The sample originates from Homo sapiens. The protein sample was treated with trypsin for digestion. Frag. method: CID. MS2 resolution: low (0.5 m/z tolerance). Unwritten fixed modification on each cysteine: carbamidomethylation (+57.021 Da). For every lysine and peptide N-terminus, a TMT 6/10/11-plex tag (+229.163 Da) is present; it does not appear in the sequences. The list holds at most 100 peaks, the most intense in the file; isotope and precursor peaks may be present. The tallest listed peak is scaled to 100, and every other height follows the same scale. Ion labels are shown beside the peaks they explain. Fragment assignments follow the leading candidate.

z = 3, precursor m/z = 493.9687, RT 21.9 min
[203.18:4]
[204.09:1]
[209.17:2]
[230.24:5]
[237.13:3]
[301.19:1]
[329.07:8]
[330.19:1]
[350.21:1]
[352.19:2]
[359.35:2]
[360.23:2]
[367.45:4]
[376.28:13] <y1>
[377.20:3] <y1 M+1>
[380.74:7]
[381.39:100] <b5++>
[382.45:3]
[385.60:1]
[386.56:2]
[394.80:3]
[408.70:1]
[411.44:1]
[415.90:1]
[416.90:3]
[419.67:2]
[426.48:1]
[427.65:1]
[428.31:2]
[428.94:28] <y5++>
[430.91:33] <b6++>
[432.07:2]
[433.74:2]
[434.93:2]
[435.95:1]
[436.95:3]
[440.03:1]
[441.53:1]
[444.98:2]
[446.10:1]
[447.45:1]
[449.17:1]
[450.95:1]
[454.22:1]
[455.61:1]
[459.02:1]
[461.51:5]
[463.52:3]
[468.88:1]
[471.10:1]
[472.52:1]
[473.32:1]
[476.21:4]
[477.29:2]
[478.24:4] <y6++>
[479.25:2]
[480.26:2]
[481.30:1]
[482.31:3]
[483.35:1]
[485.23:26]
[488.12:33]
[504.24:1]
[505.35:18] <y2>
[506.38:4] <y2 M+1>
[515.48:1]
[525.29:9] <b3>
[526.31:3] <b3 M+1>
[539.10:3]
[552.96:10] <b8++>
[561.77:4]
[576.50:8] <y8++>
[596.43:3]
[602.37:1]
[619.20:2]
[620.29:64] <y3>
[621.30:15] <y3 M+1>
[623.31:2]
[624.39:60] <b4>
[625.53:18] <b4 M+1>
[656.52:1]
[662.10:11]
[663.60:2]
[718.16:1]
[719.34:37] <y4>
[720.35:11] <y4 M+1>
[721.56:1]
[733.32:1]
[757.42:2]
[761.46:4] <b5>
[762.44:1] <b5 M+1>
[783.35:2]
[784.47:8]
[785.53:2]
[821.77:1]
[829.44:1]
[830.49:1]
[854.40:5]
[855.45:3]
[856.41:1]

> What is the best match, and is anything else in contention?
VPVVHVDEK [99%]

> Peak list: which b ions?
b3, b4, b5, b6 and b8.

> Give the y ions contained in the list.
y1, y2, y3, y4, y5, y6 and y8.

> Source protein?
Nuclear pore membrane glycoprotein 210 (NUP210, Q8TEM1), residues 1329 to 1337.